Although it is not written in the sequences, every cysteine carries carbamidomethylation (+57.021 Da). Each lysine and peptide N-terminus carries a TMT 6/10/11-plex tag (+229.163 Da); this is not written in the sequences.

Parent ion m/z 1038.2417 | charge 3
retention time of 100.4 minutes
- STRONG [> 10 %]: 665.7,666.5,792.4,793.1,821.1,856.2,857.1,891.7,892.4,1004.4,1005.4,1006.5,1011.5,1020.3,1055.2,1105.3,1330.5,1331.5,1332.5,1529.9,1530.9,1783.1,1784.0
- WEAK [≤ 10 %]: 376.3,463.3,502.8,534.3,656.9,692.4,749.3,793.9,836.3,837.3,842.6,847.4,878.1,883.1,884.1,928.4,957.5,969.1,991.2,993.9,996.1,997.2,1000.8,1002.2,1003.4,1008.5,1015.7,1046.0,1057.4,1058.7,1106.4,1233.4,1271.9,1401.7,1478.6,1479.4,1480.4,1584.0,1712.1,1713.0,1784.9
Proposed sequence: ELVKEPLSNDGAAPGATPASGSAASK
Posterior probability: 0.99
Modifications: only the fixed ones
Elemental formula: C126[13C]12H229N32[15N]3O45
Precursor error: +0.4 ppm
Bond coverage: 15 of 25
Protein match: Vacuolar protein sorting-associated protein 11 homolog (VPS11, Q9H270)
Location: 16-41
Organism: Homo sapiens
Neutral mass: 3111.703 Da
Annotated peaks:
* 376.3 = y1
* 463.3 = y2
* 502.8 = y9²⁺
* 534.3 = y3
* 656.9 = y13-H2O²⁺
* 665.7 = y13²⁺
* 749.3 = y6
* 792.4 = b10²⁺
* 821.1 = b11²⁺
* 836.3 = y7
* 837.3 = y7+i
* 856.2 = b12²⁺
* 883.1 = b13-H2O²⁺
* 892.4 = b13²⁺
* 928.4 = b4
* 969.1 = b15²⁺
* 1004.4 = y9
* 1005.4 = y9+i
* 1046.0 = b17-H2O²⁺
* 1055.2 = b17²⁺
* 1057.4 = b5
* 1105.3 = y10
* 1233.4 = y12
* 1330.5 = y13
* 1331.5 = y13+i
* 1401.7 = y14
* 1529.9 = y16
* 1530.9 = y16+i
* 1584.0 = b10
* 1783.1 = b13
* 1784.0 = b13+i

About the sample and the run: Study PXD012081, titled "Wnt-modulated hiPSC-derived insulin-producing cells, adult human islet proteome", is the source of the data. Origin (species): Homo sapiens. Recorded for this sample: run type: fraction series; material: hiPSC-derived pancreatic endocrine cells and adult pancreatic islets (mixed in TMT pool); extract: basic pH reversed-phase peptide fraction. The protease here was trypsin. Note that the data were acquired on Orbitrap Fusion with CID fragmentation. MS2 resolution: low (0.5 m/z tolerance).